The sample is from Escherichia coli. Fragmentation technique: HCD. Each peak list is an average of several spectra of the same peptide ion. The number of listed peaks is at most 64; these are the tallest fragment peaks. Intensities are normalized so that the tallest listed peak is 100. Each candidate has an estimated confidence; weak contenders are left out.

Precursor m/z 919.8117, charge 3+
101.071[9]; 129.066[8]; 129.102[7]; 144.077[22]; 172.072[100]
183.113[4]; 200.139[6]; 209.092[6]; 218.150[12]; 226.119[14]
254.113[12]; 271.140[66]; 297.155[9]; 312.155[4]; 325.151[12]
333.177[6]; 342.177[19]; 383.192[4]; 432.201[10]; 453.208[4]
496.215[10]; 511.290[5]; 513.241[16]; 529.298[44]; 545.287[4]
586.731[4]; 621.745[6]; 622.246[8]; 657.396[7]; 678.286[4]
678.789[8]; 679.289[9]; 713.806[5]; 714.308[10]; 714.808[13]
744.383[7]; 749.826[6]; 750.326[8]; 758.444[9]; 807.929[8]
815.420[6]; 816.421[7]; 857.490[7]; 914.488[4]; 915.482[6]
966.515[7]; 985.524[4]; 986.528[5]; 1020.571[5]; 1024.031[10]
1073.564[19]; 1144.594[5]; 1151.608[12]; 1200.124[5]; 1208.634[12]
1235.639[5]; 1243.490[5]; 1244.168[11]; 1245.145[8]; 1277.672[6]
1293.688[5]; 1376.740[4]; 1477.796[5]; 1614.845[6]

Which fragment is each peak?
b(1): 172.072
b(2): 271.140
y(5): 529.298
a(1): 144.077
y(19)++: 1073.564
b(3): 342.177
b(5): 513.241
y(22)++: 1208.634
b(2)-NH3: 254.113
y(2): 218.150
b(3)-NH3: 325.151
y(21)++: 1151.608
y(18)++: 1024.031
b(5)-NH3: 496.215
y(7): 758.444
imm. Q: 101.071
y(14)++: 807.929
y(17)++: 966.515
y(1)-H2O: 129.102
y(6): 657.396
y(14): 1614.845
y(2)-H2O: 200.139
y(3): 333.177
y(11): 1277.672
y(24)++: 1293.688
y(23)-NH3++: 1235.639
y(13): 1477.796
y(9): 1020.571
y(22)-NH3++: 1200.124
y(5)-H2O: 511.290
int(PVD): 312.155
int(PVDA): 383.192
y(12): 1376.740

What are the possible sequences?
(carb)-QVANGVVDAFVHTVEQYVTKPVDAK
Probability correct: 0.99

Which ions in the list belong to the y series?
y2, y3, y5, y6, y7, y9, y11, y12, y13, y14, y17, y18, y19, y21, y22 and y24.

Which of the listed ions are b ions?
b1, b2, b3 and b5.

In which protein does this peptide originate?
NADPH-dependent aldehyde reductase YqhD (yqhD, Q46856), residues 187 to 211.